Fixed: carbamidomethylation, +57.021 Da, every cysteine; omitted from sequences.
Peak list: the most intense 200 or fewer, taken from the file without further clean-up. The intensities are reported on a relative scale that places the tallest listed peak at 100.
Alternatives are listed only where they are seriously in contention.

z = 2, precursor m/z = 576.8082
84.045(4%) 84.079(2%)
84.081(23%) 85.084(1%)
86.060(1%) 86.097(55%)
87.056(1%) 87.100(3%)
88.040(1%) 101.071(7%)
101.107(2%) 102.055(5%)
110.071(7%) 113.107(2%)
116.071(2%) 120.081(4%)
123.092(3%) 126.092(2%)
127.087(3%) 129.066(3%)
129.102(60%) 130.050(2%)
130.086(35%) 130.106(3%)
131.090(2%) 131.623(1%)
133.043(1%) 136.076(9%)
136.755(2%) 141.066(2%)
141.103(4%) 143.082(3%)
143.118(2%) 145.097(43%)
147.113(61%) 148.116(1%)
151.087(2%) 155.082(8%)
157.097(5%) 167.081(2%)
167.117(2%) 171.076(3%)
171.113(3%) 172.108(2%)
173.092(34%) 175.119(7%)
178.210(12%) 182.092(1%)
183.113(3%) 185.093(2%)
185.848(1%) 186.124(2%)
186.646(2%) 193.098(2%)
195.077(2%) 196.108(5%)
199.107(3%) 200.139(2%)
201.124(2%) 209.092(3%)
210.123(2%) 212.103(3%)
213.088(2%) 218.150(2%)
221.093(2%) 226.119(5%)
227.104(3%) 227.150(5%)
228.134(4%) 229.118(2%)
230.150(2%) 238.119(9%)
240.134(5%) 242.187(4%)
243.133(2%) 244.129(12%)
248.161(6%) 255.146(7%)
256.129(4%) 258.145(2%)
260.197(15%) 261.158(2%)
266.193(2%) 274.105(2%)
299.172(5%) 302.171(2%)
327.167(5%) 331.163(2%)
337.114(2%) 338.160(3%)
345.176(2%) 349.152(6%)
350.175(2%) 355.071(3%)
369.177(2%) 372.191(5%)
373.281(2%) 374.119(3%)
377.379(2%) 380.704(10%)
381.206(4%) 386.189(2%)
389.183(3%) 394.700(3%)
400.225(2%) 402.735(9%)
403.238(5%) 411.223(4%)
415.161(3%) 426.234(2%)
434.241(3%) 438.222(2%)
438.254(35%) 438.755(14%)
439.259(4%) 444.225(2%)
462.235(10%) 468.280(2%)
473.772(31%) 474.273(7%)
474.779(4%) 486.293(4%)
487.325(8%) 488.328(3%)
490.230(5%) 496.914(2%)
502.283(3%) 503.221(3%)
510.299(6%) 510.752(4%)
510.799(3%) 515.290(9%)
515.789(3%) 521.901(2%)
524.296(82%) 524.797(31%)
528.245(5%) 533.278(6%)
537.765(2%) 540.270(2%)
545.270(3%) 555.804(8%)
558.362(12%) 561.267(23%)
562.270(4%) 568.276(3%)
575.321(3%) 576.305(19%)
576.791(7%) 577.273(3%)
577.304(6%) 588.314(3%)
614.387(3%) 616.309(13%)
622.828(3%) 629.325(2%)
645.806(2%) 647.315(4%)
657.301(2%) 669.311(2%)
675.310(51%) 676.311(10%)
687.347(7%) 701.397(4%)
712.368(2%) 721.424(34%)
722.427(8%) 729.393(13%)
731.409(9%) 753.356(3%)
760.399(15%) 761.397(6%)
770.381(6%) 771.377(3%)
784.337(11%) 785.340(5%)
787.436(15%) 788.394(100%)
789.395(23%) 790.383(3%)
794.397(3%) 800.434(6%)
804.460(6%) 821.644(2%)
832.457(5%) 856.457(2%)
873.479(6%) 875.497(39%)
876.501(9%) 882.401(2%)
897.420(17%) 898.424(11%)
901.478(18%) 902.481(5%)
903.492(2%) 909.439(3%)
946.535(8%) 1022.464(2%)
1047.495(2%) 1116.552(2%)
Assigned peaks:
* 147.113 = y1+ +K
* 299.172 = b3+ +QIG
* 561.267 = b5+ +N(deam)F
* 675.310 = b6+ +N
* 788.394 = b7+ +L
* 129.102 = y1-H2O+
* 130.086 = y1-NH3+
* 657.301 = b6-H2O+
* 770.381 = b7-H2O+
* 101.071 = a1+
* 533.278 = a5+
* 647.315 = a6+
* 760.399 = a7+
* 490.230 = internal N(deam)FNL
* 84.045 = imm(Q-NH3)
* 84.081 = imm(K-NH3)
* 86.097 = imm(L/I)
* 87.056 = imm(N)
* 101.107 = imm(K)
* 120.081 = imm(F)
* 85.084 = imm(K-NH3) iso1
* 87.100 = imm(L/I) iso1
* 130.106 = y1-H2O+ iso1
* 131.090 = y1-NH3+ iso1
* 148.116 = y1+ iso1
* 562.270 = b5+ iso1
* 676.311 = b6+ iso1
* 761.397 = a7+ iso1
* 771.377 = b7-H2O+ iso1
* 789.395 = b7+ iso1
Top hit: QIGN(deam)FNLAFK (55%); QIGNFN(deam)LAFK (40%)
The peaks do not settle the modification site.
Observed mass: 1151.602 Da

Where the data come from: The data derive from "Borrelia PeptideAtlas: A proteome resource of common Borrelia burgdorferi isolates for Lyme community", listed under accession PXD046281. The analysed material came from Borreliella burgdorferi. Sample conditions: run type: fraction series; strain: B31-5A4; extract: total proteome, high pH reversed-phase fractionation; fraction: fraction 6.